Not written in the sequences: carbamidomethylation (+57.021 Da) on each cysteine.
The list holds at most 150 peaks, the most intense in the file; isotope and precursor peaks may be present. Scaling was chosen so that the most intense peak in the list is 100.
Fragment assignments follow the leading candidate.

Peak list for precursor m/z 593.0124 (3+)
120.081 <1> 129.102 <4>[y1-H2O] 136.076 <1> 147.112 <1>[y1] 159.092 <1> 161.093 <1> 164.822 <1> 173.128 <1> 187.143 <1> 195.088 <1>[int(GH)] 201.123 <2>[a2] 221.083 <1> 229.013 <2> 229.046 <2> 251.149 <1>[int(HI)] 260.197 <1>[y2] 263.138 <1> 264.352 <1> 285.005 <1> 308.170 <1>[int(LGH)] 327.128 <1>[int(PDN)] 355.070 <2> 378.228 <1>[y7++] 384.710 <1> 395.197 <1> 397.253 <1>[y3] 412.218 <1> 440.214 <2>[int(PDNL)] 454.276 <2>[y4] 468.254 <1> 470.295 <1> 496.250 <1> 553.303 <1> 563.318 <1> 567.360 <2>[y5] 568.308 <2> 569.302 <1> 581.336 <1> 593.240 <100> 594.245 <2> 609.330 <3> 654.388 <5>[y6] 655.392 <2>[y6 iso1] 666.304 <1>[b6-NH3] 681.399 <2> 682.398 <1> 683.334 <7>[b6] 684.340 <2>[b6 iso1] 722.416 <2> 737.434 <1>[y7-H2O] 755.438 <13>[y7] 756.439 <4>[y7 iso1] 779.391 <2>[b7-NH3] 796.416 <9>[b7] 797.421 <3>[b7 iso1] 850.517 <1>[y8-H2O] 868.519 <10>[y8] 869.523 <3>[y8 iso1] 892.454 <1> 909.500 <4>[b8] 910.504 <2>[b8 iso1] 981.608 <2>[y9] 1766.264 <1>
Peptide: DLKPDNLLITSLGHIK
Certainty: confident, 99%
Other possibilities: nothing close
Chemical formula: C80H137N21O24
Theoretical neutral mass: 1776.0145 Da
Intensity explained: 40%
Backbone bonds with an ion: 10 of 15
Source protein: Microtubule-associated serine/threonine-protein kinase 3 (MAST3, O60307)
Protein positions: 490-505
Protein's organism: Homo sapiens
Measured neutral mass: 1776.015 Da

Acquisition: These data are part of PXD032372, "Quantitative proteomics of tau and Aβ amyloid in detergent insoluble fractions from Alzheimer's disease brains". This one is from Homo sapiens. The sample: material: frontal cortex; clinical group: Alzheimer's disease. Peptides were generated by digestion with trypsin. Data were collected with HCD fragmentation on Orbitrap Eclipse.